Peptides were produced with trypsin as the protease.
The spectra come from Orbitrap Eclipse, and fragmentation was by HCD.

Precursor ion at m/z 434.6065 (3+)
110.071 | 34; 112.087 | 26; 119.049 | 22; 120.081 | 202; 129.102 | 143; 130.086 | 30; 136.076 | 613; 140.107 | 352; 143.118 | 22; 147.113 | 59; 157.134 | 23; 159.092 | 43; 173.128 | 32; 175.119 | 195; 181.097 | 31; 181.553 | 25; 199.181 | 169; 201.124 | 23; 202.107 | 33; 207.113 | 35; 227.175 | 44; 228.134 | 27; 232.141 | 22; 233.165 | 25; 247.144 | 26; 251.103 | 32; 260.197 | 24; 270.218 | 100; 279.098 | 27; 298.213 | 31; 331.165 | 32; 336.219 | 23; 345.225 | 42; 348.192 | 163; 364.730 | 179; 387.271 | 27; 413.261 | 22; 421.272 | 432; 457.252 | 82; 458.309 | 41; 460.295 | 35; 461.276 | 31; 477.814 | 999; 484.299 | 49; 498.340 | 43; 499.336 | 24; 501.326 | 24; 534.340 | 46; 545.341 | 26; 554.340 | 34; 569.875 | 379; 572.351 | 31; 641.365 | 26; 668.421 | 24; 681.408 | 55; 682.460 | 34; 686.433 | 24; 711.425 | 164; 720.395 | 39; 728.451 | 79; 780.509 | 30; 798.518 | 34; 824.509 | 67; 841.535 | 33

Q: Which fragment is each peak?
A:
175.12,y1 +R
501.33,y4 +AVR
336.22,y6(2+) +GL
728.45,y7 +G
364.73,y7(2+)
841.54,y8 +L
421.27,y8(2+)
477.81,y9(2+) +L
569.88,y10(2+) +K[Propionyl]
348.19,b2 +YK[Propionyl]
461.28,b3 +L
413.26,y3-NH3
484.30,y4-NH3
711.43,y7-NH3
824.51,y8-NH3
331.17,b2-NH3
199.18,int(LL-CO)
227.18,int(LL)
228.13,int(LGG)
270.22,int(K[Propionyl]L-CO)
298.21,int(K[Propionyl]L)
112.09,imm R-NH3
136.08,imm Y

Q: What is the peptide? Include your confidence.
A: {"YK[Propionyl]LLGGLAVRR": "fairly confident, 90%"}

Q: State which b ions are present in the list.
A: b2 and b3.

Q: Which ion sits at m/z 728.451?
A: The m/z 728.451 peak is y7, meaning the last 7 residues (GGLAVRR), charge 1+.